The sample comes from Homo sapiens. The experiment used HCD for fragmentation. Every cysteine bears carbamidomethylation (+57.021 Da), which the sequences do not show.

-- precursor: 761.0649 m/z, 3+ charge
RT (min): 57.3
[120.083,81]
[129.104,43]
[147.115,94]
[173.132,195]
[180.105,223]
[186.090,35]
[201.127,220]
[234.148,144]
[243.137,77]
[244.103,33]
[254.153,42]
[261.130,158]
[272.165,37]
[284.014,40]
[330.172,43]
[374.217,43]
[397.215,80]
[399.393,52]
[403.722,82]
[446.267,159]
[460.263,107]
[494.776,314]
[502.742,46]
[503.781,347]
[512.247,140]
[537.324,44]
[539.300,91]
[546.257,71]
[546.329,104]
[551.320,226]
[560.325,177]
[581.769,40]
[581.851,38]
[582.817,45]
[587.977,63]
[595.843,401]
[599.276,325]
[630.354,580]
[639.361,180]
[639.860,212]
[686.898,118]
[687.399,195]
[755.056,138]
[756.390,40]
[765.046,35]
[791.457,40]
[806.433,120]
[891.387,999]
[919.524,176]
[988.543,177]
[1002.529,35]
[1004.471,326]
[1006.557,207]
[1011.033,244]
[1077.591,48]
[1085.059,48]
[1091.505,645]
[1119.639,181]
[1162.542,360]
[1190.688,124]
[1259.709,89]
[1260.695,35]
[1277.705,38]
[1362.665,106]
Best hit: ELFLRFISLASLEYSDYSK - firm, 99%
Mods: none
Chemical formula: C107H161N23O32
Organism: Homo sapiens
Peak annotations: [(147.115, "y1"), (234.148, "y2"), (397.215, "y3"), (512.247, "y4"), (599.276, "y5"), (891.387, "y7"), (1004.471, "y8"), (502.742, "y8++"), (1091.505, "y9"), (546.257, "y9++"), (1162.542, "y10"), (581.769, "y10++"), (1362.665, "y12"), (243.137, "b2"), (919.524, "b7"), (1006.557, "b8"), (503.781, "b8++"), (1119.639, "b9"), (560.325, "b9++"), (1190.688, "b10"), (595.843, "b10++"), (1277.705, "b11"), (639.361, "b11++"), (129.104, "y1-H2O"), (1011.033, "y17-H2O++"), (988.543, "b8-H2O"), (494.776, "b8-H2O++"), (551.320, "b9-H2O++"), (1259.709, "b11-H2O"), (1260.695, "b11-NH3"), (630.354, "b11-H2O++"), (686.898, "b12-H2O++"), (687.399, "b12-NH3++"), (755.056, "parent-H2O+++"), (173.132, "internal IS-CO"), (201.127, "internal IS"), (254.153, "internal SLA-H2O"), (272.165, "internal SLA"), (330.172, "internal SLE"), (120.083, "F immonium"), (639.860, "b11++ 13C")]